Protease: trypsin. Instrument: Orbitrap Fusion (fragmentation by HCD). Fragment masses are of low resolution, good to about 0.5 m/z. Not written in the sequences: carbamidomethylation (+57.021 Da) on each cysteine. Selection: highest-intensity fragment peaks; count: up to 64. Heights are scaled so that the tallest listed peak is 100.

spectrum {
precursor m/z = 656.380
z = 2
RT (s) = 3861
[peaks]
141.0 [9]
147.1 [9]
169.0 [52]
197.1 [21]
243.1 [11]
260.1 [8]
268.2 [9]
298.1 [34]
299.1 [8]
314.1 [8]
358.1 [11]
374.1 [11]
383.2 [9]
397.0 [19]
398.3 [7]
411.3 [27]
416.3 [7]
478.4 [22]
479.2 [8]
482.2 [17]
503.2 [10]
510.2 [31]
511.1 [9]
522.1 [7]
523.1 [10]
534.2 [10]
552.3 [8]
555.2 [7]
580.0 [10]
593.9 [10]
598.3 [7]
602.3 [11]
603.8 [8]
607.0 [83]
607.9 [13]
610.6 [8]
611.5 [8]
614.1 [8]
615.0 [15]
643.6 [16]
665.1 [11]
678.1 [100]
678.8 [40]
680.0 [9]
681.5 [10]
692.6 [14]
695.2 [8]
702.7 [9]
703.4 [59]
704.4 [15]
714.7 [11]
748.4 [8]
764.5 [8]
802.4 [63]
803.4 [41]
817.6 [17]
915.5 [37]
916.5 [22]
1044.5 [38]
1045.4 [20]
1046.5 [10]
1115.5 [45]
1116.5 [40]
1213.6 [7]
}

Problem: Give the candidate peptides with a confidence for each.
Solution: VPAEIVTVENIK
Confidence: almost certain

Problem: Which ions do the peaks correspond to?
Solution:
y1	147.1
a2	169.0
b2	197.1
y2-NH3	243.1
y2	260.1
b3	268.2
y3	374.1
b4	397.0
a5	482.2
y4	503.2
b5	510.2
b5 iso1	511.1
y5	602.3
y11++	607.0
y6	703.4
y6 iso1	704.4
y7	802.4
y7 iso1	803.4
y8	915.5
y8 iso1	916.5
y9	1044.5
y9 iso1	1045.4
y10	1115.5
y10 iso1	1116.5

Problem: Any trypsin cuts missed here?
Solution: No.

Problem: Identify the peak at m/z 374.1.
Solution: Identity of m/z 374.1: y3 - the last 3 residues (NIK), charge 1+.

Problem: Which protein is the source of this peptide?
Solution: Basic membrane protein (HMPREF0389_01008, D6GQN3), residues 359 to 370.